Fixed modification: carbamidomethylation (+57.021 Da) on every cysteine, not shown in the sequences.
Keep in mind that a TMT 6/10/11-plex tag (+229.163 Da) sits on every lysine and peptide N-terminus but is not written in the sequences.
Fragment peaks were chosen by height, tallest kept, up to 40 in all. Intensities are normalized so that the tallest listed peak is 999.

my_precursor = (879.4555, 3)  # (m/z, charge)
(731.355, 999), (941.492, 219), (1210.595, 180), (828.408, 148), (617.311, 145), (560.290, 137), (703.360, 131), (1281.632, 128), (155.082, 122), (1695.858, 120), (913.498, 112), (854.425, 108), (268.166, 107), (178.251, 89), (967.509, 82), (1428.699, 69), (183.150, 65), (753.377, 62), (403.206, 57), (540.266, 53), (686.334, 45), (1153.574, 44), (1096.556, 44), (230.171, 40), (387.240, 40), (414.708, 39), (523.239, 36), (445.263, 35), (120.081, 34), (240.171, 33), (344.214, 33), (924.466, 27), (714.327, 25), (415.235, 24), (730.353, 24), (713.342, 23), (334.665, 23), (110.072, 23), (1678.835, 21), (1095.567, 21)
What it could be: {"NTDGNPIPGLFAGGEITGGVHGGNR": 0.99}
Modifications: only the fixed ones
Calculated mass: 2635.3306 Da
Protein match: Urocanate reductase (Dhaf_4309, B8FUP4)
Location: 436-460
Protein's organism: Desulfitobacterium hafniense
Specificity: one end was not made by the enzyme
Peak labels: y4 403.206, y5 540.266, y8 753.377, y9 854.425, y10 967.509, y11 1096.556, y12 1153.574, y13 1210.595, y14 1281.632, y15 1428.699, y18 1695.858, b1 344.214, b2 445.263, b3 560.290, b4 617.311, b5 731.355, b6 828.408, b7 941.492, b9 1095.567, y5-NH3 523.239, y18-NH3 1678.835, b5-H2O 713.342, b5-NH3 714.327, b7-NH3 924.466, a5 703.360, a7 913.498, internal PG 155.082, internal IPG 268.166, internal PGLF 415.235, imm H 110.072, imm F 120.081, intact tag 230.171

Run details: The sample derives from Desulfitobacterium hafniense DCB-2. Conditions of this sample: strain: DCB-2; material: cells; extract: OFF-Gel peptide fraction; fraction: 03. The proteins were cleaved with trypsin. Acquisition: HCD on Orbitrap Fusion Lumos.